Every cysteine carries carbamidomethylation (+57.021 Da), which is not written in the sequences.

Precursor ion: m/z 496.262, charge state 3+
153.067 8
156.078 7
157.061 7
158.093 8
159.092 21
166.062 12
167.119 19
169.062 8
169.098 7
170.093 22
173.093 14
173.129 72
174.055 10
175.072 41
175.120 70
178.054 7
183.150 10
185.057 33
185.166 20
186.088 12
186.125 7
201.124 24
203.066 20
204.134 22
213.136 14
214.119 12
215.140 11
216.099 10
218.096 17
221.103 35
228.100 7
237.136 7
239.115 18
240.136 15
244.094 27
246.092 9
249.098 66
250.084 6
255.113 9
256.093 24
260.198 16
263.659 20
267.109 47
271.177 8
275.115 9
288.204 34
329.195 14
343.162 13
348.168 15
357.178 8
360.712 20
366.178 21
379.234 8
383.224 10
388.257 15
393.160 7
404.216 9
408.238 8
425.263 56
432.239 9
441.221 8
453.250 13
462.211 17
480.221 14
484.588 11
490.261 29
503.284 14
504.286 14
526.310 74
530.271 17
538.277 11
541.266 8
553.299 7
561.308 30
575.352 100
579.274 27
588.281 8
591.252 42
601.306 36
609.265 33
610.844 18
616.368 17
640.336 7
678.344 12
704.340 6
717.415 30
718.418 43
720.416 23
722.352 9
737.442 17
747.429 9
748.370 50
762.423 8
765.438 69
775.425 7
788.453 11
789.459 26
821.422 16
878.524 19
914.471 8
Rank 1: EHVNEIE[Dehydrated]KTHLR
Confidence: strong, 90%
Calculated mass: 1485.7688 Da | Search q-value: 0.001 | Precursor neutral mass: 1485.764 Da
Assigned peaks: y_1 = 175.120; y_2 = 288.204; y_3 = 425.263; y_3^2 = 213.136; y_4 = 526.310; y_4^2 = 263.659; y_6 = 765.438; y_6^2 = 383.224; y_7 = 878.524; y_8^2 = 504.286; y_9^2 = 561.308; y_10^2 = 610.844; y_11^3 = 453.250; b_2 = 267.109; b_3 = 366.178; b_4 = 480.221; b_5 = 609.265; b_6 = 722.352; y_1-NH3 = 158.093; y_2-NH3 = 271.177; y_3-NH3 = 408.238; y_6-H2O = 747.429; b_2-H2O = 249.098; b_3-H2O = 348.168; b_4-H2O = 462.211; b_5-H2O = 591.252; b_6-H2O = 704.340; a_2 = 239.115; parent-H2O^3 = 490.261; int. VNE = 343.162; int. NEI = 357.178

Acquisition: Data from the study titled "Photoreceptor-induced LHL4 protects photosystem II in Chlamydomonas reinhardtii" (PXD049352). Sample organism: Chlamydomonas reinhardtii. The study examines how the LHC-like protein LHL4, induced by UV-B and blue light photoreceptor signalling in Chlamydomonas reinhardtii, protects photosystem II under light stress. Crosslinking mass spectrometry was applied to LHL4-containing blue native gel bands from thylakoids to map its interaction with monomeric photosystem II core complexes. Protein cleavage by trypsin. MS/MS acquired on Orbitrap Exploris 480.